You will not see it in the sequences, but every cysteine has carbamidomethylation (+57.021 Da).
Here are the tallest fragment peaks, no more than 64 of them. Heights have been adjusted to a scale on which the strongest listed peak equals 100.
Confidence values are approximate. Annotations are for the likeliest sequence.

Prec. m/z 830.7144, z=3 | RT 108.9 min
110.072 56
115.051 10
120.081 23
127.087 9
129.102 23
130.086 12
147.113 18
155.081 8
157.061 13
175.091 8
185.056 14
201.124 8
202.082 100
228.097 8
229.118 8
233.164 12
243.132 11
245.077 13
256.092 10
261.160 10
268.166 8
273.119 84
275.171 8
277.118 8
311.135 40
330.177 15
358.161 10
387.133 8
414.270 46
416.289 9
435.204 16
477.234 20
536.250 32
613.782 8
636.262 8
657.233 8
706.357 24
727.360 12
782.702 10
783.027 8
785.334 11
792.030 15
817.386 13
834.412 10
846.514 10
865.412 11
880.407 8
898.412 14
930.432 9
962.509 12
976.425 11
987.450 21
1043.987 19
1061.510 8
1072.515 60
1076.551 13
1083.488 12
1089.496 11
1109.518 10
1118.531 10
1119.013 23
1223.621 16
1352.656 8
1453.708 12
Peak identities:
147.113 y1
275.171 y2
435.204 y3
536.250 y4
706.357 y6
834.412 y7
962.509 y8
1076.551 y9
1223.621 y10
1352.656 y11
1453.708 y12
727.360 y12++
865.412 y14++
987.450 y16++
1043.987 y17++
1109.518 y18++
202.082 b2
273.119 b3
129.102 y1-H2O
130.086 y1-NH3
817.386 y7-NH3
185.056 b2-NH3
256.092 b3-NH3
387.133 b4-NH3
201.124 internal-LD-CO
229.118 internal-LD
245.077 internal-DE
277.118 internal-EF
358.161 internal-LDE
120.081 imm. F
Peptide candidates:
#1 SNAMLDEFETEFNKQGITCQK - 99%
Modifications: only the fixed ones | Theoretical neutral mass: 2489.1203 Da | Mass error: +0.4 ppm | Explained intensity: 52% | Bonds covered: 16 of 20 | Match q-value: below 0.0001 | Species: Helicobacter cinaedi

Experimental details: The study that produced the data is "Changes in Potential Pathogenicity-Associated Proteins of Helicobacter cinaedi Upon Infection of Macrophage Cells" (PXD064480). The sample was sourced from Helicobacter cinaedi CCUG 18818 = ATCC BAA-847. Sample details: strain: ATCC BAA-847. The sample was digested using trypsin. Spectra from Q Exactive HF.